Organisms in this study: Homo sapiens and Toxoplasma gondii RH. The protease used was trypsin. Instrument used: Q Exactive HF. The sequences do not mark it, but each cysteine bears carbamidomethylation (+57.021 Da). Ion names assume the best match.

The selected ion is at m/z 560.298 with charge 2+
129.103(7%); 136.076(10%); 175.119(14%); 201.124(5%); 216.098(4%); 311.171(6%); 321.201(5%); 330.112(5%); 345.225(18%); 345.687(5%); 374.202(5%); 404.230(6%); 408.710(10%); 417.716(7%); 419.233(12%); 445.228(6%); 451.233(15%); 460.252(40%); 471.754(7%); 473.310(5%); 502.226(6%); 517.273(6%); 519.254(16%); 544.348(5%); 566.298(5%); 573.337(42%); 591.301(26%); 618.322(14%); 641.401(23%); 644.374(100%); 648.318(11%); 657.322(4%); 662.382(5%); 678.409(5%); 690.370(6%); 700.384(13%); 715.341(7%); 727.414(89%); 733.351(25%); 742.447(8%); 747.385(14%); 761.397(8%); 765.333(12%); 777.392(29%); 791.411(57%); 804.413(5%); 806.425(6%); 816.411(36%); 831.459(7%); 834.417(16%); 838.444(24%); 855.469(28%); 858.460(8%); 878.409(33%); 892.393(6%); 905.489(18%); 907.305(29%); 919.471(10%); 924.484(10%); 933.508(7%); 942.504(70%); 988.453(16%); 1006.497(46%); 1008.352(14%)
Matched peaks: y(1) at 175.119 | b(2) at 201.124 | b(3)-H2O at 311.171 | y(3) at 345.225 | y(8)-H2O++ at 451.233 | y(4) at 460.252 | y(5) at 573.337 | y(6) at 644.374 | y(7)-CH4SO at 727.414 | y(7) at 791.411 | y(8)-CH4SO at 855.469 | y(8) at 919.471 | y(9)-CH4SO at 942.504 | y(9) at 1006.497
Proposed peptide: ISQM(ox)AIDAVR
Confidence: almost certain, 99%
Lower-ranked matches: nothing close
PTMs: oxidation on M4
Calculated monoisotopic mass: 1118.5754 Da
Bonds covered: 8 of 9
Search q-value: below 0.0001
Measured neutral mass: 1118.581 Da
Apparently also in the isolation window: HRPAEVGSVTPAIAAAK (3+, m/z 558.98): y(5) at 473.310 | y(6) at 544.348 | b(5) at 591.301 | y(7) at 641.401 | b(6) at 690.370 | y(8) at 742.447